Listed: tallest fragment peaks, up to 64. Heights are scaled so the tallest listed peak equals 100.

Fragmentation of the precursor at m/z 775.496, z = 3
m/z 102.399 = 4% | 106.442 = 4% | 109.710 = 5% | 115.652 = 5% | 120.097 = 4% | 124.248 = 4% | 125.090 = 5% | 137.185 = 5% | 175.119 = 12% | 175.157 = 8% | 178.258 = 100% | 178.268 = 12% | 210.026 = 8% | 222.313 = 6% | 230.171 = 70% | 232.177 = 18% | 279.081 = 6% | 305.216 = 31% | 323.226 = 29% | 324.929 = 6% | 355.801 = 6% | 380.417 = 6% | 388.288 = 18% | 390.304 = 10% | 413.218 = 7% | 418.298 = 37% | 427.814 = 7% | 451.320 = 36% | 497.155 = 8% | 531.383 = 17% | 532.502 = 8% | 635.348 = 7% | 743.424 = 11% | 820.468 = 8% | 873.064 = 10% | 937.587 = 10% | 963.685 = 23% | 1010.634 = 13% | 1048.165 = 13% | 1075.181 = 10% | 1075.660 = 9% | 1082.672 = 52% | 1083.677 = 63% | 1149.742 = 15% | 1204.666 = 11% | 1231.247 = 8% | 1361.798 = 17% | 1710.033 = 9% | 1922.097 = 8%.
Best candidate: [+304.2071]-LIK[+304.2071]GEK[+304.2071]YEK[+304.2071] (prob. 99%)
Monoisotopic mass: 2323.4621 Da | Share of listed intensity explained: 27% | Protein: Succinyl-CoA:3-ketoacid coenzyme A transferase 1, mitochondrial (Oxct1, Q9D0K2) | Position in protein: 269-277 | Measured neutral mass: 2323.466 Da | Stretches of unproven order: G4-E5
Marked peaks: 305.216 tag ion | 390.304 a1 | 418.298 b1 | 451.320 y1 | 531.383 b2 | 743.424 y3 | 873.064 b7 2+ | 937.587 b8 2+ | 963.685 b3 | 1149.742 b5 | 1361.798 y6

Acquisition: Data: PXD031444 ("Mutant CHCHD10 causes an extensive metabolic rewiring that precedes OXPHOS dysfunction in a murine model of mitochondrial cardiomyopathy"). organism=Mus musculus. Sample details: material: heart. The digesting enzyme was trypsin. The mass spectrometer used was Orbitrap Fusion Lumos, with HCD as the fragmentation method.